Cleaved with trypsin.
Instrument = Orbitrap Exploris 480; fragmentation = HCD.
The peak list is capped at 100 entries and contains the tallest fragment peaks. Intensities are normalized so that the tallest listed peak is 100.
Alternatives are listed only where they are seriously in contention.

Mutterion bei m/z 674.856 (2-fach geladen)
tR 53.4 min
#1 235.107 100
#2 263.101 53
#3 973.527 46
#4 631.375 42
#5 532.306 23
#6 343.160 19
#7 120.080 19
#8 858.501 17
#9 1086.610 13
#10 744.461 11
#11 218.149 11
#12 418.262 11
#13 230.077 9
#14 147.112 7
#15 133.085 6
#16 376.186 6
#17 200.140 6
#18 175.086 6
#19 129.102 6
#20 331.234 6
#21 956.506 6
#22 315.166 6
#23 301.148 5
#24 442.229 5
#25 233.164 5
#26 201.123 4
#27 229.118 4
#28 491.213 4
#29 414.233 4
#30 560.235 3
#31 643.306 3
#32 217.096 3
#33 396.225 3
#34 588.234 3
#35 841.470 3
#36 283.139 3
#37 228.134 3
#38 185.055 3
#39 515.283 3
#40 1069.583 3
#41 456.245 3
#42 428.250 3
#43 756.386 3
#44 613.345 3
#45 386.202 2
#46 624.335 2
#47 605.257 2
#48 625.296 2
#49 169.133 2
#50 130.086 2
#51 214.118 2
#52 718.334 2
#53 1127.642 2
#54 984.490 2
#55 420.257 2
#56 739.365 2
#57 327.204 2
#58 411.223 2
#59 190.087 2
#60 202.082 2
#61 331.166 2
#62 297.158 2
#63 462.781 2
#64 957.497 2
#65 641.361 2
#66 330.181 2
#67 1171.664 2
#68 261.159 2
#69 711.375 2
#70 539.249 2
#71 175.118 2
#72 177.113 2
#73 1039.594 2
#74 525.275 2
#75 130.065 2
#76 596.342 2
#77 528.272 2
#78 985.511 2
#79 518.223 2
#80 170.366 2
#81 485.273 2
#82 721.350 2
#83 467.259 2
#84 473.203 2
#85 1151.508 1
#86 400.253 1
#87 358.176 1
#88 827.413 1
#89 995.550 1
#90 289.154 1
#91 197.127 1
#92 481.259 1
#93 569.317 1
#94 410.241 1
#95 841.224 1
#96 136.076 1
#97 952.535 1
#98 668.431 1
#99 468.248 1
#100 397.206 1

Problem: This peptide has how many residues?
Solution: Number of residues: 12.

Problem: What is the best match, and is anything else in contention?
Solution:
1. DFIDNIVNSLAK, probability 0.99

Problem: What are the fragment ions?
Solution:
m/z 120.080: Imm-F
m/z 129.102: y1-H2O
m/z 130.086: y1-NH3
m/z 147.112: y1
m/z 200.140: y2-H2O
m/z 201.123: y2-NH3
m/z 202.082: internal NS
m/z 214.118: internal VN
m/z 218.149: y2
m/z 228.134: internal NI
m/z 229.118: internal ID
m/z 230.077: internal DN
m/z 233.164: internal FI-CO
m/z 235.107: a2
m/z 261.159: internal FI
m/z 263.101: b2
m/z 283.139: internal VNS-H2O
m/z 301.148: internal VNS
m/z 315.166: internal NSL
m/z 327.204: internal NIV
m/z 331.234: y3
m/z 343.160: internal IDN
m/z 358.176: b3-H2O
m/z 376.186: b3
m/z 386.202: internal NSLA
m/z 400.253: y4-H2O
m/z 414.233: internal IVNS
m/z 418.262: y4
m/z 442.229: internal DNIV
m/z 456.245: internal IDNI
m/z 473.203: b4-H2O
m/z 491.213: b4
m/z 515.283: y5-NH3
m/z 532.306: y5
m/z 588.234: b5-NH3
m/z 605.257: b5
m/z 631.375: y6
m/z 718.334: b6
m/z 744.461: y7
m/z 841.470: y8-NH3
m/z 858.501: y8
m/z 956.506: y9-NH3
m/z 973.527: y9
m/z 1069.583: y10-NH3
m/z 1086.610: y10

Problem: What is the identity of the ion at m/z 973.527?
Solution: m/z 973.527 corresponds to y9, i.e. the last 9 residues (DNIVNSLAK), charge 1+.

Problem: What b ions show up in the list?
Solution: b2, b3, b4, b5 and b6.